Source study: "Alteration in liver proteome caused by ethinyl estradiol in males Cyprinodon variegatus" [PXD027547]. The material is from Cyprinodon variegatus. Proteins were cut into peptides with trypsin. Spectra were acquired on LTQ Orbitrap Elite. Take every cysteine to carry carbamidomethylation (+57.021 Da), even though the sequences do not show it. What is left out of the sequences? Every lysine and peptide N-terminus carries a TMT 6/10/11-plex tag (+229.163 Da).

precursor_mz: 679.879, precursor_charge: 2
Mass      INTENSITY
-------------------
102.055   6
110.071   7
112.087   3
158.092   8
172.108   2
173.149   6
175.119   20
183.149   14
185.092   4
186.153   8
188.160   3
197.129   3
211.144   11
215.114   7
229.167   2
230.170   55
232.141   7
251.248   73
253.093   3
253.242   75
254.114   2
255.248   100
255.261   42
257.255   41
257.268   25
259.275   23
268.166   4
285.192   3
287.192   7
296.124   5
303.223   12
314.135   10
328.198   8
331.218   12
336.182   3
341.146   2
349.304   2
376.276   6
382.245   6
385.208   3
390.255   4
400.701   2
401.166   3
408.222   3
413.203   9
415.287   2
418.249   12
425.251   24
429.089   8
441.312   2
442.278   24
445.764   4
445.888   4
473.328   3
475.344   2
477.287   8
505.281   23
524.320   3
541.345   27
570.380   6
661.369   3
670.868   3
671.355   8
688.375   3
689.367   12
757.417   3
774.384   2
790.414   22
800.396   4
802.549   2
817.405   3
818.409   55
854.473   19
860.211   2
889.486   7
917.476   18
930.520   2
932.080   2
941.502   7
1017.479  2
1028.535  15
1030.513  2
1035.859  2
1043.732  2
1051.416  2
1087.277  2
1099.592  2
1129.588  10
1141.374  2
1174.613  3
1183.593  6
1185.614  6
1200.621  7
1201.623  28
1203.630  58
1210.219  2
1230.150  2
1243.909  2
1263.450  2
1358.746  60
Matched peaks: prec at 1358.746; b6 at 818.409; cleaved tag at 230.170; y5 at 541.345; y4-NH3 at 425.251; y4 at 442.278; b3 at 505.281; a6 at 790.414; y1 at 175.119; y8 at 854.473; b7 at 917.476; y10 at 1028.535; b1 at 331.218; b5 at 689.367; b2 at 418.249; a1 at 303.223; int PSE at 314.135; int PSEV at 413.203; a3 at 477.287; y1-NH3 at 158.092; y3-NH3 at 328.198; a7 at 889.486; y2-NH3 at 215.114; y2 at 232.141; y9 at 941.502; immonium E at 102.055; int PSE-H2O at 296.124; b6-H2O at 800.396; int PLG at 268.166; a2 at 390.255; y5-NH3 at 524.320; int SPSE at 401.166; immonium R-NH3 at 112.087; prec-H2O²⁺ at 670.868; a5 at 661.369; y7 at 757.417
Peptide call: TSSPSEVPLGR
Est. probability: 0.99
Modified residues: only the fixed ones; Molecular formula: C55[13C]4H100N15[15N]O20; Explained intensity: 43%